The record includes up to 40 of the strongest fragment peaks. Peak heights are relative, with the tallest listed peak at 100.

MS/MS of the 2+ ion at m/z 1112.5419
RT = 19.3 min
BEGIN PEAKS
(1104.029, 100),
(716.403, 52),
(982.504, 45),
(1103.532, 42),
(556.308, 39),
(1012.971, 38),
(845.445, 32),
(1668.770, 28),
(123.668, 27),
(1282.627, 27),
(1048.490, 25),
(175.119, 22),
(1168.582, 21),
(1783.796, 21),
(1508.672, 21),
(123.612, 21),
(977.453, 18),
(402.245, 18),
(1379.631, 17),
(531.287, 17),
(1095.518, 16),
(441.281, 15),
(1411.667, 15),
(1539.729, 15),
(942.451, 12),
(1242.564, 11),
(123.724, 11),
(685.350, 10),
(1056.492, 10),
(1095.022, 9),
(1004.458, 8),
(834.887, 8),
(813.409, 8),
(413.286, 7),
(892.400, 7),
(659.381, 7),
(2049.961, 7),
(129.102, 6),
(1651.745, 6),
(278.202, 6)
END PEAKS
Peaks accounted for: 175.119 is y1 | 402.245 is y3 | 531.287 is y4 | 659.381 is y5 | 716.403 is y6 | 845.445 is y7 | 982.504 is y8 | 1168.582 is y9 | 1282.627 is y10 | 1411.667 is y11 | 1539.729 is y12 | 1668.770 is y13 | 834.887 is y13^2 | 1783.796 is y14 | 892.400 is y14^2 | 977.453 is y16^2 | 1012.971 is y17^2 | 1048.490 is y18^2 | 441.281 is b5 | 556.308 is b6 | 685.350 is b7 | 813.409 is b8 | 942.451 is b9 | 1056.492 is b10 | 1242.564 is b11 | 1379.631 is b12 | 1508.672 is b13 | 2049.961 is b18 | 1651.745 is y13-NH3 | 1004.458 is y17-NH3^2 | 413.286 is a5 | 1103.532 is parent-H2O^2 | 1104.029 is parent-NH3^2
Proposed peptide: KAAGIDEQENWHEGKENIR
Conf.: 99%
Alternatives: nothing close
Modifications: none; Molecular formula: C94H146N30O33; Theoretical neutral mass: 2223.0669 Da; Error: +1.1 ppm; Backbone bonds with an ion: 16 of 18; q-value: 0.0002; From protein: Cytosol aminopeptidase (LAP3, P28838); Residues: 104-122; Stretches of unproven order: G4-I5, N17-I18

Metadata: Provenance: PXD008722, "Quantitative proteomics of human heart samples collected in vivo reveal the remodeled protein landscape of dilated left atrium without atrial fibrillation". The sample under study is from Homo sapiens. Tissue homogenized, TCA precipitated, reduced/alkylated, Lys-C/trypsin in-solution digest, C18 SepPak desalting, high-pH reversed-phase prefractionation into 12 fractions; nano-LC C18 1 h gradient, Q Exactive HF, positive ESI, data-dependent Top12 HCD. Sample details: material: right atrium biopsy; clinical group: mitral valve regurgitation; fraction: 1. Peptides were produced with trypsin as the protease. How were the ions fragmented? By HCD.